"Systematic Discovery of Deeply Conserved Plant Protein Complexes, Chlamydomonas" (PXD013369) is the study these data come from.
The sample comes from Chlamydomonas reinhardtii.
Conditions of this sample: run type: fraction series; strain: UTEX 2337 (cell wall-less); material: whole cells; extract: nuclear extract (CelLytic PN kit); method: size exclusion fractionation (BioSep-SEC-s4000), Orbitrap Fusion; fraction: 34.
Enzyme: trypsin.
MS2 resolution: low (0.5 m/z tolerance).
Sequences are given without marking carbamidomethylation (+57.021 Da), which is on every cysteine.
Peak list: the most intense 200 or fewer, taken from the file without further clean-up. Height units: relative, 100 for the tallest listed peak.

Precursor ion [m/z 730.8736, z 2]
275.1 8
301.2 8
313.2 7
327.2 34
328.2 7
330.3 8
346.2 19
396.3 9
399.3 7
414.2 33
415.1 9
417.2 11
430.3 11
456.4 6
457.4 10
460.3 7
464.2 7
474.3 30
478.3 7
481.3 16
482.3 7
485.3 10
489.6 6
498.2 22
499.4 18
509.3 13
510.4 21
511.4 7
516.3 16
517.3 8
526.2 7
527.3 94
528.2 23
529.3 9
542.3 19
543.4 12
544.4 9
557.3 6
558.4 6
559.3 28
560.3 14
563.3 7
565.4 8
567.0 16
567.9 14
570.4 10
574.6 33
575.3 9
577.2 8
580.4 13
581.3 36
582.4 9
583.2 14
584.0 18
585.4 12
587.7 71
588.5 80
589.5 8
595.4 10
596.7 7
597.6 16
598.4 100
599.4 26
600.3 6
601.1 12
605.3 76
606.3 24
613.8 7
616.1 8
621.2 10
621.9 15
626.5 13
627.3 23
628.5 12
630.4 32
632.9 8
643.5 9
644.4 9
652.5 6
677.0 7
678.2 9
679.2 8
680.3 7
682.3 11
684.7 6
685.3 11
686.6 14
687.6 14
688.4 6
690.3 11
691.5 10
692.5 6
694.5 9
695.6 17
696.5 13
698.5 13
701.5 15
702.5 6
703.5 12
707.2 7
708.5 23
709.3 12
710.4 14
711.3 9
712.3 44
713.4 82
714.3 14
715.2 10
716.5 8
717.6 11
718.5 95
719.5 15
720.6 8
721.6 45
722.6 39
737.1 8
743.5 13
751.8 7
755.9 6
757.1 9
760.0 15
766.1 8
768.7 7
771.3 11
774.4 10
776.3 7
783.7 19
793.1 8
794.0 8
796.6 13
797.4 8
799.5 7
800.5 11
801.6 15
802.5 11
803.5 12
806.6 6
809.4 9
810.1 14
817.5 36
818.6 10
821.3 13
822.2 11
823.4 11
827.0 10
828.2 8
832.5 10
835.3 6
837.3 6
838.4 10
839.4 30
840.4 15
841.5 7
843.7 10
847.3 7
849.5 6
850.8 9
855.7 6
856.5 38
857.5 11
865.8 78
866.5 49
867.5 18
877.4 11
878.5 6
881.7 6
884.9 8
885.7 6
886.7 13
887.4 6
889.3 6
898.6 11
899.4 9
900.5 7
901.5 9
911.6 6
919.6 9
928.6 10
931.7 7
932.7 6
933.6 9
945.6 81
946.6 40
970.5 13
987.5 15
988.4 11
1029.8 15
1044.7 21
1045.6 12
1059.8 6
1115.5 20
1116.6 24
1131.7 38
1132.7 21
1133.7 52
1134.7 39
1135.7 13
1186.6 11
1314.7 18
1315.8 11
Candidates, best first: {"SNQSVQVIMQAQK": "99%"}
PTMs: none
Theoretical neutral mass: 1459.7453 Da
Precursor error: -8.7 ppm
Intensity explained: 27%
Bond coverage: 11 of 12
Species: Chlamydomonas reinhardtii
Order taken from the database: S1-N2
Peaks accounted for:
mz,ion
718.5,y6
945.6,y8
605.3,y5
721.6,prec-H2O²⁺
946.6,y8 isotope
856.5,b8
1131.7,y10
817.5,y7
630.4,y11²⁺
474.3,y4
606.3,y5 isotope
627.3,b6-NH3
498.2,b5-H2O
1044.7,y9
1132.7,y10 isotope
346.2,y3
1314.7,b12
516.3,b5
987.5,b9
719.5,y6 isotope
970.5,b9-NH3
743.5,b7
1045.6,y9 isotope
800.5,y7-NH3
857.5,b8 isotope
1186.6,b11
1315.8,b12 isotope
417.2,b4
988.4,b9 isotope
818.6,y7 isotope
928.6,y8-NH3
644.4,b6
275.1,y2
330.3,b3
399.3,b4-H2O
799.5,y7-H2O
313.2,b3-NH3
456.4,y4-H2O